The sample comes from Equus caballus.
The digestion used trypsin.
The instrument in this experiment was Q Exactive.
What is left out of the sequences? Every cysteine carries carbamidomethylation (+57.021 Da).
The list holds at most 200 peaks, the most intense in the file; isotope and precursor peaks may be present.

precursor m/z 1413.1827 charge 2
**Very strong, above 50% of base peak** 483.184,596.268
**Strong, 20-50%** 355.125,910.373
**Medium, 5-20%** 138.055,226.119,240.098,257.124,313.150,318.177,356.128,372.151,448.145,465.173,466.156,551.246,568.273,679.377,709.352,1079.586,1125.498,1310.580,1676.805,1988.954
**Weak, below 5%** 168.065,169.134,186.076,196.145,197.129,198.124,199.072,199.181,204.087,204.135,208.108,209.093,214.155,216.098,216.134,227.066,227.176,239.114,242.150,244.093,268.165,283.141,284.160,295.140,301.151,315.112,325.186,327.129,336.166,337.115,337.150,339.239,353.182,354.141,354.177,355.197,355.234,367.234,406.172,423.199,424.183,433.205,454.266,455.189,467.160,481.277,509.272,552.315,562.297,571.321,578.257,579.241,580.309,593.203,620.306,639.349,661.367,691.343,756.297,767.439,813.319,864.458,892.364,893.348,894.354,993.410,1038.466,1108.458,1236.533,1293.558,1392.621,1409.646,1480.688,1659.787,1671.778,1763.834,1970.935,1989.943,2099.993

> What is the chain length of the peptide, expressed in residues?
A total of 26 residues.

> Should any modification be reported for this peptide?
Yes, this peptide has cyclisation to pyroglutamate on the N-terminus.

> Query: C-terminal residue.
The residue is lysine (K).

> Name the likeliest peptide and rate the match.
[Gln->pyro-Glu]-QDQQIIQPQSPVAVGQSKPGCYDNGK
Match confidence: fairly high
Next best: [Gln->pyro-Glu]-QDQQIIQPQSPVAVGQSKPGYCDNGK (very low)
The order of two neighbouring residues is in doubt.

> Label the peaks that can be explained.
483.184,b4
596.268,b5
355.125,b3
910.373,y8
372.151,internal-DQQ
568.273,a5
1310.580,y12
1988.954,y19
313.150,internal-PQS
466.156,b4-NH3
257.124,internal-QQ
226.119,internal-QP
318.177,y3
709.352,b6
1676.805,y16
356.128,b3 iso1
1125.498,y10
465.173,b4-H2O
893.348,y8-NH3
1480.688,y14
580.309,internal-PQSPVA
455.189,a4
227.066,b2
509.272,internal-PQSPV
1409.646,y13
593.203,internal-PGCYD
579.241,b5-NH3
1763.834,y17
268.165,internal-PVA
1038.466,y9
327.129,a3
433.205,y4
242.150,internal-QI
197.129,internal-PV
1293.558,y12-NH3
244.093,internal-DQ
169.134,internal-PV-CO
214.155,internal-QI-CO
337.115,b3-H2O
295.140,internal-PQS-H2O
2099.993,y20-NH3
892.364,y8-H2O
367.234,internal-PVAV
354.177,internal-QPQ
552.315,internal-PVAVGQ
578.257,b5-H2O
301.151,y3-NH3
315.112,internal-PGC
204.135,y2
467.160,b4-NH3 iso1
355.197,internal-SPVA
813.319,y7
199.181,internal-II-CO
894.354,y8-NH3 iso1
1392.621,y13-NH3
1659.787,y16-NH3
1970.935,y19-H2O
691.343,b6-H2O
355.234,internal-QII
198.124,internal-QP-CO
1989.943,y19 iso1
227.176,internal-II
756.297,y6
284.160,internal-SPV
1236.533,y11-NH3
216.098,internal-QS
216.134,internal-SK
199.072,a2

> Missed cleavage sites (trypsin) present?
Missed cleavages: none.

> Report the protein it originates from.
Fibronectin (FN1, Q28377), residues 32 to 57.